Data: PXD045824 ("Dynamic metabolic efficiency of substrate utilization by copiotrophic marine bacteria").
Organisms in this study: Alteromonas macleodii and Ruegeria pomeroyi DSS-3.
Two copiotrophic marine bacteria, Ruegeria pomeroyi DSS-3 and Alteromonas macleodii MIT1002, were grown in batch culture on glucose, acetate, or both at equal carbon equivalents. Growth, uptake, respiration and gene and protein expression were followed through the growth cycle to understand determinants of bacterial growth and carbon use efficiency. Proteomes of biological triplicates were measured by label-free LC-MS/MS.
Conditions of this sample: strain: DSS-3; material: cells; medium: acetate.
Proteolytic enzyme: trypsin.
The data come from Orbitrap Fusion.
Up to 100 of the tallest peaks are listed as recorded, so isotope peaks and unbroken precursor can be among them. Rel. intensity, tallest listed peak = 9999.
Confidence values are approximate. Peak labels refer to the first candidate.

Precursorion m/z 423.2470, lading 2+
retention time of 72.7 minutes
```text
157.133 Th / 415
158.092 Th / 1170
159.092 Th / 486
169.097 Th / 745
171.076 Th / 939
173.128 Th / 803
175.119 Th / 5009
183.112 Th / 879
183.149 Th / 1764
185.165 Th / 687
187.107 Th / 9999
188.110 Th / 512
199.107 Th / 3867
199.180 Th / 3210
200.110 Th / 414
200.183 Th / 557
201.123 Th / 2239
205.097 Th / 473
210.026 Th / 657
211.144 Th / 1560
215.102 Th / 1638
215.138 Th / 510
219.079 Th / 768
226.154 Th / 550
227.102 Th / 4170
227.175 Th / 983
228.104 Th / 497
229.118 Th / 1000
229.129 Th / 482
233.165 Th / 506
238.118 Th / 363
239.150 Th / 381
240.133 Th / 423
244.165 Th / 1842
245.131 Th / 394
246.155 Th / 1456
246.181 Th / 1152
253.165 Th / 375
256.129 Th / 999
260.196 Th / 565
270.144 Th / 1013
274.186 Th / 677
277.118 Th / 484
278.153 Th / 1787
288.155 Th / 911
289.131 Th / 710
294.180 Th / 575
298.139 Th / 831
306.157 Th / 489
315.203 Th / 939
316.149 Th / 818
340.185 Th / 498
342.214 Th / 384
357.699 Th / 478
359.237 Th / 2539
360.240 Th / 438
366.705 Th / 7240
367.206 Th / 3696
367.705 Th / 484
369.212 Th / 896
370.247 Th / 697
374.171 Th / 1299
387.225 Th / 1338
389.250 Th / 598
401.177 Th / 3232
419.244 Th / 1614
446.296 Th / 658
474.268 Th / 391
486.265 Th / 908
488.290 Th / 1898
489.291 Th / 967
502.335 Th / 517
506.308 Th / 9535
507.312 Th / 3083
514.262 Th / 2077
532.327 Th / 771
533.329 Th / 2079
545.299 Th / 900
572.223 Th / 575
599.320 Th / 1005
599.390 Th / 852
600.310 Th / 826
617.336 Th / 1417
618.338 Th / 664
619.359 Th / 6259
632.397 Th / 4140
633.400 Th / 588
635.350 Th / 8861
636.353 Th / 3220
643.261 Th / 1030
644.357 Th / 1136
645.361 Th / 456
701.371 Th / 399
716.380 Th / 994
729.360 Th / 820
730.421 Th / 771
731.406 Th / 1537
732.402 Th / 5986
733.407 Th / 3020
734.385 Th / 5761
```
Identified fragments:
175.119  y1
246.155  y2
359.237  y3
506.308  y4
635.350  y5
732.402  y6
366.705  y6^2
211.144  b2
340.185  b3
158.092  y1-NH3
229.129  y2-NH3
342.214  y3-NH3
617.336  y5-H2O
357.699  y6-H2O^2
183.149  a2
374.171  PEF internal
360.240  y3+i
367.206  y6^2+i
367.705  y6^2+2i
507.312  y4+i
618.338  y5-H2O+i
636.353  y5+i
733.407  y6+i
Sequences that fit:
1) IPEFIAR (99%)
Matched intensity: 39% | Cleavages seen: 6 of 6 | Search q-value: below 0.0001 | Precursor neutral mass: 844.479 Da